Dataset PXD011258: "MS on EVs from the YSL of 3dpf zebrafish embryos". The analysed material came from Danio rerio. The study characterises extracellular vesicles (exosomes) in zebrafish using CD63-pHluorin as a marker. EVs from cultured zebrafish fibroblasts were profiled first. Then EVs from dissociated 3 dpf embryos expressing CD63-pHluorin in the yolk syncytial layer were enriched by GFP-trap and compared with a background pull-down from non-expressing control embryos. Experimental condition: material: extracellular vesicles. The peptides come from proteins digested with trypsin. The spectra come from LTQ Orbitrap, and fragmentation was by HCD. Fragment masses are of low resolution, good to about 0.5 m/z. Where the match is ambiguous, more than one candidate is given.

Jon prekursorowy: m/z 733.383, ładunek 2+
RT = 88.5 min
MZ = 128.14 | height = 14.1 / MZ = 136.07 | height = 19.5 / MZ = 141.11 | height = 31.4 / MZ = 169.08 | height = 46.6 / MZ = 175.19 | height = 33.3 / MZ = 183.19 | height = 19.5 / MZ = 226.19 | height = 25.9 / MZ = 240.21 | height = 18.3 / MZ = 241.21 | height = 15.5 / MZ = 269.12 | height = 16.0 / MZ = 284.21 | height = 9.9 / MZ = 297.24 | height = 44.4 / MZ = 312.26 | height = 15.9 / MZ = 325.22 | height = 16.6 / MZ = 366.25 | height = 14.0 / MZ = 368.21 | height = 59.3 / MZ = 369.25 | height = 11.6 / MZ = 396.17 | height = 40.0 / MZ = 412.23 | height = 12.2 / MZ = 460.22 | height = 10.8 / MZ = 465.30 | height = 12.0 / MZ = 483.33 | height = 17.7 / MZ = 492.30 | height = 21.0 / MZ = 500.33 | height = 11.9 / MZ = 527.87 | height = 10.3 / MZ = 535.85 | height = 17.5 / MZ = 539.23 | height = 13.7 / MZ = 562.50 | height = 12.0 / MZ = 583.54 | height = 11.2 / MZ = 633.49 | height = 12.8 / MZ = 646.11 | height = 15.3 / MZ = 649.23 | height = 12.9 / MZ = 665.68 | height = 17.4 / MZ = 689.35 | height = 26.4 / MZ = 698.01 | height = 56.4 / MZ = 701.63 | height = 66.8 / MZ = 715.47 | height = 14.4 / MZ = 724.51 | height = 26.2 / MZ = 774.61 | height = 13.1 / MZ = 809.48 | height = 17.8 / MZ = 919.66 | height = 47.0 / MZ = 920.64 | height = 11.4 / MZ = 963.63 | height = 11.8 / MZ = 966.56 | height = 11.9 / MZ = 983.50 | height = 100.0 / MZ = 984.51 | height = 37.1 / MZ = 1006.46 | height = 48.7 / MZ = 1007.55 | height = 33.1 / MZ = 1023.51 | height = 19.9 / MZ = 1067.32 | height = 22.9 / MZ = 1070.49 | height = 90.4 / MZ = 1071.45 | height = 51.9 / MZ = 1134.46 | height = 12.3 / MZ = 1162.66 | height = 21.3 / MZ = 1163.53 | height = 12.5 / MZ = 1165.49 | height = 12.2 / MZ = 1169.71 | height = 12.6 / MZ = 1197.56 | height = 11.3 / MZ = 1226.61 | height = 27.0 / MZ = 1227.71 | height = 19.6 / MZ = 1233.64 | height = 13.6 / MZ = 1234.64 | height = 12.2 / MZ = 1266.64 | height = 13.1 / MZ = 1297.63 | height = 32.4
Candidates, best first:
1. APAGVSPTVM[Oxidation]NLHR (prob. 0.98)
Modifications: oxidation on M10 | Molecular formula: C62H104N20O19S | Theoretical neutral mass: 1464.7507 Da | Matched intensity: 56% | Bond coverage: 9 of 13 | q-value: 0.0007 | Measured neutral mass: 1464.751 Da | Order not fixed by the main ion series: P7-M10, N11-L12
Assignments: 983.50 [y8], 1070.49 [y9], 368.21 [a5], 698.01 [y13++], 1071.45 [y9 iso1], 169.08 [b2], 297.24 [b4], 396.17 [b5], 984.51 [y8 iso1], 175.19 [y1], 1297.63 [y12], 141.11 [a2], 1226.61 [y11], 724.51 [precursor-H2O++], 492.30 [y8++], 1023.51 [b11-H2O], 1227.71 [y11 iso1], 240.21 [b3], 483.33 [b6], 535.85 [y9++], 269.12 [a4], 312.26 [y2], 539.23 [y4], 649.23 [y12++], 1169.71 [y10], 465.30 [b6-H2O]